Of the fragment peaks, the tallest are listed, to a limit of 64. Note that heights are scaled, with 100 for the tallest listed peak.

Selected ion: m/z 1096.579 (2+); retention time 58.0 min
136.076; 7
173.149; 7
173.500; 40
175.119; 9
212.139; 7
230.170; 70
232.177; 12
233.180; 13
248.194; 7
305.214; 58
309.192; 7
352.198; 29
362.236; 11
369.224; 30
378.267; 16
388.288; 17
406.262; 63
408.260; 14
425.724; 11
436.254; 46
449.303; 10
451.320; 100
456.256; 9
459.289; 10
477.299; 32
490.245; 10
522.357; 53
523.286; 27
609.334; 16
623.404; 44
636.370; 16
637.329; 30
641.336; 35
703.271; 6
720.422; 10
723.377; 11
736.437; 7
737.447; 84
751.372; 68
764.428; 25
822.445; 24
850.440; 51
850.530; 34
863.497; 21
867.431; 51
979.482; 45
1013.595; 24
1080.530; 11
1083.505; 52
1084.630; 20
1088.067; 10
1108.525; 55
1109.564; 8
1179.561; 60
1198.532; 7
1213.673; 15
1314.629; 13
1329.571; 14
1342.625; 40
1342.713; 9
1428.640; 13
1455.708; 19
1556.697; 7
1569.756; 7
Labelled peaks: 451.320 [y1], 522.357 [y2], 623.404 [y3], 737.447 [y4], 850.530 [y5], 1013.595 [y6], 1084.630 [y7], 1213.673 [y8], 1342.713 [y9], 406.262 [b1], 477.299 [b2], 637.329 [b3], 751.372 [b4], 850.440 [b5], 979.482 [b6], 1108.525 [b7], 1179.561 [b8], 1342.625 [b9], 1455.708 [b10], 1569.756 [b11], 720.422 [y4-NH3], 459.289 [b2-H2O], 378.267 [a1], 449.303 [a2], 609.334 [a3], 723.377 [a4], 822.445 [a5], 1080.530 [a7], 1314.629 [a9], 1088.067 [p-NH3++], 136.076 [imm. Y], 305.214 [whole tag]
Best candidate: [TMTpro]-TAC[Carbamidomethyl]NVEEAYINTAK[TMTpro]
Estimated probability: 0.99
Modifications: a TMTpro tag on the N-terminus, carbamidomethylation on C3 and a TMTpro tag on K14; Formula: C82[13C]14H156N20[15N]4O31S; Monoisotopic mass: 2191.1440 Da; Intensity explained: 62%; Backbone bonds with an ion: 13 of 13; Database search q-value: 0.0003; Neutral mass: 2191.143 Da
Likely interfering peptide: [TMTpro]-MSLQVMDSEPEGQSPPR (2+), giving 175.119 [y1], 369.224 [y3], 456.256 [y4], 523.286 [b2], 636.370 [b3], 641.336 [y6], 764.428 [b4], 863.497 [b5], 867.431 [y8], 1083.505 [y10], 1109.564 [b7], 1198.532 [y11], 1329.571 [y12], 1428.640 [y13], 1556.697 [y14]

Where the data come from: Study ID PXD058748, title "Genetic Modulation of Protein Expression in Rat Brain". This one is from Rattus norvegicus. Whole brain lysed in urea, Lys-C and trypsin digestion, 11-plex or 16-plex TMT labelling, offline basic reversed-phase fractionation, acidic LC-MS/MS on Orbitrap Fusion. Recorded for this sample: material: whole brain. Digest: trypsin. Run on Orbitrap Fusion, fragmented with HCD.